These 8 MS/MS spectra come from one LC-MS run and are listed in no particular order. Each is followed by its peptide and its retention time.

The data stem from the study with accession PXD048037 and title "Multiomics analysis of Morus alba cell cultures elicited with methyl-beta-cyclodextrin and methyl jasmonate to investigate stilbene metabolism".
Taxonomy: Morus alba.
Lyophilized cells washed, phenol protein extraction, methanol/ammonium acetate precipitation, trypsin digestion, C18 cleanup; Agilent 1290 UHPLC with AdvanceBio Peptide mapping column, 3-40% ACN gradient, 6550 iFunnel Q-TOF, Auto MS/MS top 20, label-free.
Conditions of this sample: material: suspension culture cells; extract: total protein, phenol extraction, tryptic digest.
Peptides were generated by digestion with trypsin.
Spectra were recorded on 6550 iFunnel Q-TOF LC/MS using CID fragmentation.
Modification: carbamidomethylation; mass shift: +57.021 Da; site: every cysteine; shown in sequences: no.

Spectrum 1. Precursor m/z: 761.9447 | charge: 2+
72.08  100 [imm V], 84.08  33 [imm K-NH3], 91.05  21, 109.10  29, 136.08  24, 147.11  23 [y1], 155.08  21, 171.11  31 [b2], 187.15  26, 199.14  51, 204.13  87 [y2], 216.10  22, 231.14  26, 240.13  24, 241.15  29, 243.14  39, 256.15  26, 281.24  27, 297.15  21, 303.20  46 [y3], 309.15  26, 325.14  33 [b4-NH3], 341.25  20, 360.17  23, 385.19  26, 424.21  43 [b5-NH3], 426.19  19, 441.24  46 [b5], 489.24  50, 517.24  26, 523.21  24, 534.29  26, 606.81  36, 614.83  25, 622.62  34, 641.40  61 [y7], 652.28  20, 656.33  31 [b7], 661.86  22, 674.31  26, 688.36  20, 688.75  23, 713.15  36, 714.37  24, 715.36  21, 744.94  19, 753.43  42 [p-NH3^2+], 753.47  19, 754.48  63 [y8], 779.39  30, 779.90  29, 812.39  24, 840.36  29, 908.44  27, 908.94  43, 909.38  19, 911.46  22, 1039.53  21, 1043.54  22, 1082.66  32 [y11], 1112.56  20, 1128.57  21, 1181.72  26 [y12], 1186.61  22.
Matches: {"AVGNVNTIIGPALVGK": "strong"}
tR = 67.0 min

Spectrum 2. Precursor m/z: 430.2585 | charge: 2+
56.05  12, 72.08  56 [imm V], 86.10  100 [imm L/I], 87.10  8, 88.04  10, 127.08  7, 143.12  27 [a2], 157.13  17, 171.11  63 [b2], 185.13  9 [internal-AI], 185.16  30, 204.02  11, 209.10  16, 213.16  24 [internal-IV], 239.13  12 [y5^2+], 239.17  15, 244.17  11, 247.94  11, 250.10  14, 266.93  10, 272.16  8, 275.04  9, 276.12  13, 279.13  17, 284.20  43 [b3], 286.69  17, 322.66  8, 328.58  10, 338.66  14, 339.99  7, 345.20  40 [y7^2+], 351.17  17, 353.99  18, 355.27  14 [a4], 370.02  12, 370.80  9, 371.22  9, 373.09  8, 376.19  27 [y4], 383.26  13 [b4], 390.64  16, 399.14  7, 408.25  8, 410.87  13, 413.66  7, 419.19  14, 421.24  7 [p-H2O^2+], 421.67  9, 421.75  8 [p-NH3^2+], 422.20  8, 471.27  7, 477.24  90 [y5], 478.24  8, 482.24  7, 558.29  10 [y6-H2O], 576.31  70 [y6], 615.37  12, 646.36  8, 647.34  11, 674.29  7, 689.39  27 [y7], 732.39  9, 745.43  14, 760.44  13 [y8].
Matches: {"VAIVTGGSR": "strong"}
tR = 18.8 min

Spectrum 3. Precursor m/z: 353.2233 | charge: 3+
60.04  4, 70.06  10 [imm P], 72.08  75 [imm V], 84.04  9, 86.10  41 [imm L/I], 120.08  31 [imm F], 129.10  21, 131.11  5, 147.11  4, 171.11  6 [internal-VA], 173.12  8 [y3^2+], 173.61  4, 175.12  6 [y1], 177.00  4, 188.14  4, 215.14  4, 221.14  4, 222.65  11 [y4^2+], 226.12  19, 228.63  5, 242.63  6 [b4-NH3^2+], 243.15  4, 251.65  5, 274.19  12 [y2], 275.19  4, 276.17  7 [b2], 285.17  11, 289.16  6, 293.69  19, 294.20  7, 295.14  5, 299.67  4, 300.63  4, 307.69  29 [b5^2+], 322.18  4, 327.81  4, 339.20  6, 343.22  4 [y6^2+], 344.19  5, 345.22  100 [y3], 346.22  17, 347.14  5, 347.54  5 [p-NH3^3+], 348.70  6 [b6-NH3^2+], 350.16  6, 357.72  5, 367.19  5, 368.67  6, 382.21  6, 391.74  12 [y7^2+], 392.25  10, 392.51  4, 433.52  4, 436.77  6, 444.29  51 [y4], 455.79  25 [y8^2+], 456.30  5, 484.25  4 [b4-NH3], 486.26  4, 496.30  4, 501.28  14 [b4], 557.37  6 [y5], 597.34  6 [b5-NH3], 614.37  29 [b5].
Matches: {"FKPQIVAVR": "very strong"}
tR = 38.5 min

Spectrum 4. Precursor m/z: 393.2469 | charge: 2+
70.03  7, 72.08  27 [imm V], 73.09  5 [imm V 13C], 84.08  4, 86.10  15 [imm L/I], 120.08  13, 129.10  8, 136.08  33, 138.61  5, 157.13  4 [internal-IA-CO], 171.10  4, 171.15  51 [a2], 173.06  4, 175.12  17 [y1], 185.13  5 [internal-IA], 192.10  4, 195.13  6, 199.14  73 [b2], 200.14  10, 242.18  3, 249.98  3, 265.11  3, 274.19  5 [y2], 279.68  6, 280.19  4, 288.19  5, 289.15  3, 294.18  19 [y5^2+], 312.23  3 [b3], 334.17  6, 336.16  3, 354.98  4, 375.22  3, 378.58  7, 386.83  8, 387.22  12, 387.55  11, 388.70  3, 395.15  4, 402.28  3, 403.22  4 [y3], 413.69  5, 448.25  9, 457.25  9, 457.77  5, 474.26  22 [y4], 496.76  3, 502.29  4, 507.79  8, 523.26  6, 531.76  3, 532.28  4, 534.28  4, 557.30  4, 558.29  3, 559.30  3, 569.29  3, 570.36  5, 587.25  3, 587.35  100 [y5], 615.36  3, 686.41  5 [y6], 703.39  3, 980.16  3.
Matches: {"VVIAEVR": "very strong"}
tR = 29.8 min

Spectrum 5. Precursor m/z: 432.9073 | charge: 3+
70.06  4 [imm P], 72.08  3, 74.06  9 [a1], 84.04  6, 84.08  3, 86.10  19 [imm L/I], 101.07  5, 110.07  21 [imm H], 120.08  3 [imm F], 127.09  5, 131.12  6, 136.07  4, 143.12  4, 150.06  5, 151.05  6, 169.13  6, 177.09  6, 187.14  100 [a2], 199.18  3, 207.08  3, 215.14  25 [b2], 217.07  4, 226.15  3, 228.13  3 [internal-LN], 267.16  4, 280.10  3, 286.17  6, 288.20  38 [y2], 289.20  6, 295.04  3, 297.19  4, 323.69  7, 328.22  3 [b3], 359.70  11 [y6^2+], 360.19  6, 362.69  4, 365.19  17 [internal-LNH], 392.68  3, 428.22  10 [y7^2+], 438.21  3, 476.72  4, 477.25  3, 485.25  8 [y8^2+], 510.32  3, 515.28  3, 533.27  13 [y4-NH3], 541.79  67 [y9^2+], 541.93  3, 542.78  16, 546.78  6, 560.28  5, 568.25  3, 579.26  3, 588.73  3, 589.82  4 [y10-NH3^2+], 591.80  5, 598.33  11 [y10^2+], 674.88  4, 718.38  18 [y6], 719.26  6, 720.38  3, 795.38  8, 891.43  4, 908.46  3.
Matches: {"TLLNHPAFDLR": "very strong"}
tR = 54.3 min

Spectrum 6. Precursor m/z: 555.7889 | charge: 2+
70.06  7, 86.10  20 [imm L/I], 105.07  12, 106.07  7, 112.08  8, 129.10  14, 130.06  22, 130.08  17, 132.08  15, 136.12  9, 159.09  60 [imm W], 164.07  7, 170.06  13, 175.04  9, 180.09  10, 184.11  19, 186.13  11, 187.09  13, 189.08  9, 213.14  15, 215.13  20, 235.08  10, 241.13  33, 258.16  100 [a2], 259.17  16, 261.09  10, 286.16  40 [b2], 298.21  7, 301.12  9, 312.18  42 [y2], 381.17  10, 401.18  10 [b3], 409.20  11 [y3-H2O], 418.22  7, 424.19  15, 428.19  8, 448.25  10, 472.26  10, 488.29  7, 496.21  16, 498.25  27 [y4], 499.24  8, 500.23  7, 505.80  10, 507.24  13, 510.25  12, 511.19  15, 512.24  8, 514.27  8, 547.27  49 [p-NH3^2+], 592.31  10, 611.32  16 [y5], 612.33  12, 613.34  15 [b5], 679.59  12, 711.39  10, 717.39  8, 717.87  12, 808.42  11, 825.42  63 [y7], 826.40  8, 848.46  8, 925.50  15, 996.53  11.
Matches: {"WVDVLADHR": "strong"}
tR = 44.6 min

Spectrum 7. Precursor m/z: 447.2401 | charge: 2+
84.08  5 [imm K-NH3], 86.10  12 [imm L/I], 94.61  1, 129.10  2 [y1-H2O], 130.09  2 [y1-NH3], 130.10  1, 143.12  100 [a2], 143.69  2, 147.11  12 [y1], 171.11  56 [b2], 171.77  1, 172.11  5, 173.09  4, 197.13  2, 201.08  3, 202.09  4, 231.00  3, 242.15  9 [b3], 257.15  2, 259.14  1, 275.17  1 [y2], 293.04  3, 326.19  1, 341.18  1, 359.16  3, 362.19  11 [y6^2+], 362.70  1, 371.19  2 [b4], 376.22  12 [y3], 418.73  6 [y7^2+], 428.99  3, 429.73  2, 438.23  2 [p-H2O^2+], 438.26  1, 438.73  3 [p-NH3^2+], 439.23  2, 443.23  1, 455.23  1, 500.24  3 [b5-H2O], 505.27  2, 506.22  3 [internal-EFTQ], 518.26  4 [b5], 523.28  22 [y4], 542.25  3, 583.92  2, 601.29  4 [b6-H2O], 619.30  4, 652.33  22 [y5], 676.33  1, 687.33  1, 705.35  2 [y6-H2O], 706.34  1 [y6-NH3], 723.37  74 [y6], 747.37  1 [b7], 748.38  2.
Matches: {"GLAEFTQK": "very strong"}
tR = 30.5 min

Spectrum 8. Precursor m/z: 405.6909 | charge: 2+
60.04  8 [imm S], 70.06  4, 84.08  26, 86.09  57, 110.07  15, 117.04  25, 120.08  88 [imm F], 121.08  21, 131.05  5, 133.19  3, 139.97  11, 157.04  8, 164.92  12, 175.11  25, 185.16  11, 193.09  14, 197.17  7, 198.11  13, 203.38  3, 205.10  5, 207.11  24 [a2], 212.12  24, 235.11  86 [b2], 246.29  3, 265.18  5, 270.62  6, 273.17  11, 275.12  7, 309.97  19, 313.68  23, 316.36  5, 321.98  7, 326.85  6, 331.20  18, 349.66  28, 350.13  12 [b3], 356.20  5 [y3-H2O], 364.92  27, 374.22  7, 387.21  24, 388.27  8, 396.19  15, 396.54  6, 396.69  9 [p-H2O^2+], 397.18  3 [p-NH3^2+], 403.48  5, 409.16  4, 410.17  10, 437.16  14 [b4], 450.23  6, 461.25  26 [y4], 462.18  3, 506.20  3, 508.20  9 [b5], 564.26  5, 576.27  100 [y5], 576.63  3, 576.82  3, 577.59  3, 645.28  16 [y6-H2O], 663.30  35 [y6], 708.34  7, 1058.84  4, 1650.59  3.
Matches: {"FSDSAQR": "strong"}
tR = 6.1 min